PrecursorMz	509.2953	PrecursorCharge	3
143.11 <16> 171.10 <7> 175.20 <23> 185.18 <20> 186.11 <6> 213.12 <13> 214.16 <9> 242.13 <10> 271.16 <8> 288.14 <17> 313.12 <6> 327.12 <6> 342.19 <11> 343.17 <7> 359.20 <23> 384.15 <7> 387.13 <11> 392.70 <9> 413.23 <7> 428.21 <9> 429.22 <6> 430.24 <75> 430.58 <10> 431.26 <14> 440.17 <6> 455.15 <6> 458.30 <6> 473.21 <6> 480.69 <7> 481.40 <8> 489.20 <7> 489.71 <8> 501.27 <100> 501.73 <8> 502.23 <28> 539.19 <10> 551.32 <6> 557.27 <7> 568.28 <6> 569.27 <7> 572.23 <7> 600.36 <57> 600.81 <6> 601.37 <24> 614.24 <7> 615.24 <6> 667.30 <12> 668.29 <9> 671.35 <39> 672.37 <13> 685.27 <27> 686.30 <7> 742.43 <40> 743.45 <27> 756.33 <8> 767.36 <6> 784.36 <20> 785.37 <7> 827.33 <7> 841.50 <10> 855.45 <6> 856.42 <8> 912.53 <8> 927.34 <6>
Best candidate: VIGQSEAVAAVAAAIR
ID confidence: 99%
Other candidates: none found
Molecular formula: C66H116N20O21; Calculated monoisotopic mass: 1524.8624 Da; Precursor mass error: +1.1 ppm; Share of listed intensity explained: 63%; Bond coverage: 11 of 15; Measured neutral mass: 1524.864 Da
Peak identities: 175.20 = y1; 185.18 = a2; 213.12 = b2; 242.13 = a3; 271.16 = y2-NH3; 288.14 = y2; 342.19 = y3-NH3; 359.20 = y3; 392.70 = b8^2; 413.23 = y4-NH3; 428.21 = b9^2; 430.24 = y4; 501.27 = y5; 600.36 = y6; 614.24 = b6; 667.30 = b7-H2O or b15-H2O^2; 671.35 = y7; 672.37 = y7+i; 685.27 = b7; 686.30 = b7+i; 742.43 = y8; 767.36 = b8-NH3; 784.36 = b8; 785.37 = b8+i; 841.50 = y9; 855.45 = b9; 912.53 = y10

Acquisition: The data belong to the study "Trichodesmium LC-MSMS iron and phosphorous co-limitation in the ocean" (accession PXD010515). The material is from Trichodesmium erythraeum IMS101. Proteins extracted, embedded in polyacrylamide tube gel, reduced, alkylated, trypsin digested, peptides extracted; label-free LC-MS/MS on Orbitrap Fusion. The sample: strain: IMS101. Enzyme: trypsin. Acquisition instrument: Orbitrap Fusion. MS2 resolution: low (0.5 m/z tolerance).